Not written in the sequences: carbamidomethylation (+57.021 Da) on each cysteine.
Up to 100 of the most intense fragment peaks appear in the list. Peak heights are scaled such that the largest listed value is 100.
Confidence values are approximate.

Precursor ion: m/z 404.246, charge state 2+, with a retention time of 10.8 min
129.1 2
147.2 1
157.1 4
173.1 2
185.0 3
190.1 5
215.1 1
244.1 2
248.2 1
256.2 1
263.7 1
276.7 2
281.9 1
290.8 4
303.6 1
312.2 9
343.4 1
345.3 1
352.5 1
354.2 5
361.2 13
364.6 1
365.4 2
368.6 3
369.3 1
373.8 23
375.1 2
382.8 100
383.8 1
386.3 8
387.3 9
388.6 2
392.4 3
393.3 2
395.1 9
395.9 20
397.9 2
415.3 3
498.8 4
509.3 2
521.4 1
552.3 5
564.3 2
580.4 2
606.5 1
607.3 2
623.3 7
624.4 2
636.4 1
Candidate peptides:
  ALAHK(+43.01)PK: 85%
PTMs: carbamylation on K5 | Formula: C36H62N12O9 | Matched intensity: 17% | Backbone bonds with an ion: 3 of 6 | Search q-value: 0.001 | Order not fixed by the main ion series: A1-L2, K5-K7
Fragment matches:
129.1: y1-H2O+
157.1: a2+
185.0: b2+
276.7: y4++
312.2: y5++
375.1: b4-H2O+
395.1: precursor-H2O++
415.3: y3+
552.3: y4+
623.3: y5+
624.4: y5+ isotope

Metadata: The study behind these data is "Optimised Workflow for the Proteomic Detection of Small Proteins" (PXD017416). The sample under study is from Bacillus subtilis subsp. subtilis str. 168. It compares small protein enrichment on small-pore solid phase material, alternative proteases to trypsin (Lys-C, Arg-C, chymotrypsin) and a proteogenomic search database, and applies the protocol to cells grown under 14 conditions. Recorded for this sample: strain: 168 trp+; material: cells; extract: Lys-C digest; method: LTQ Orbitrap Elite, CID. Enzyme used for proteolysis: trypsin. Peptides were fragmented with CID. Fragment tolerance: 0.5 m/z.